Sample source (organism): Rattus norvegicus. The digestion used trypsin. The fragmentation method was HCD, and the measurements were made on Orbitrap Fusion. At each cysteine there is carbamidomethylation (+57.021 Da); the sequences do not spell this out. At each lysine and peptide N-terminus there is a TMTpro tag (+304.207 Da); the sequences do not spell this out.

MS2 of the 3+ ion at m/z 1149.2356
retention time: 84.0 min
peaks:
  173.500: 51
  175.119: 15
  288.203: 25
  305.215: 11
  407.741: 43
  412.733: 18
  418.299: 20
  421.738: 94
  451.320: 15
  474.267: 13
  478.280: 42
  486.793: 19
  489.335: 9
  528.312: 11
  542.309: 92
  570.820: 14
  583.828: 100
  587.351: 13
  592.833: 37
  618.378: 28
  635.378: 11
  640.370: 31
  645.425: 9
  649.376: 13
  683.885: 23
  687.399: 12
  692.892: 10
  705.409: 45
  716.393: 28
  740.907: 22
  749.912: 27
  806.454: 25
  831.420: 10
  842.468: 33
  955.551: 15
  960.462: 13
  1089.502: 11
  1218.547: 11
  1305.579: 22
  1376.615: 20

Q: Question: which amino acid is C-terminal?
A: R (arginine).

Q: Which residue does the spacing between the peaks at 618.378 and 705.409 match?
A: The two peaks differ by 87.031; this matches serine (S), residue mass 87.032.

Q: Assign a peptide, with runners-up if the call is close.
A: IAESHLQTISNLSENQASEEEDELGELR
Assignment confidence: almost certain
Competing matches: none close

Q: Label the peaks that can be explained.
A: 175.119: y1 +R, 288.203: y2 +L, 474.267: y4 +GE, 587.351: y5 +L, 716.393: y6 +E, 831.420: y7 +D, 960.462: y8 +E, 1089.502: y9 +E, 1218.547: y10 +E, 1305.579: y11 +S, 1376.615: y12 +A, 418.299: b1 +I, 489.335: b2 +A, 618.378: b3 +E, 705.409: b4 +S, 842.468: b5 +H, 421.738: b5^2, 955.551: b6 +L, 478.280: b6^2, 542.309: b7^2 +Q, 592.833: b8^2 +T, 649.376: b9^2 +I, 692.892: b10^2 +S, 749.912: b11^2 +N, 806.454: b12^2 +L, 687.399: b4-H2O, 412.733: b5-H2O^2, 583.828: b8-H2O^2, 640.370: b9-H2O^2, 683.885: b10-H2O^2, 740.907: b11-H2O^2, 305.215: intact tag

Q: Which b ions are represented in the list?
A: b1, b2, b3, b4, b5, b6, b7, b8, b9, b10, b11 and b12.

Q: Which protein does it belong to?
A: Protein phosphatase 1 regulatory subunit 1B (Ppp1r1b, Q6J4I0), residues 85 to 112 (other genes whose proteins hold it: 1).

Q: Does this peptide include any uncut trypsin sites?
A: Missed cleavages: none.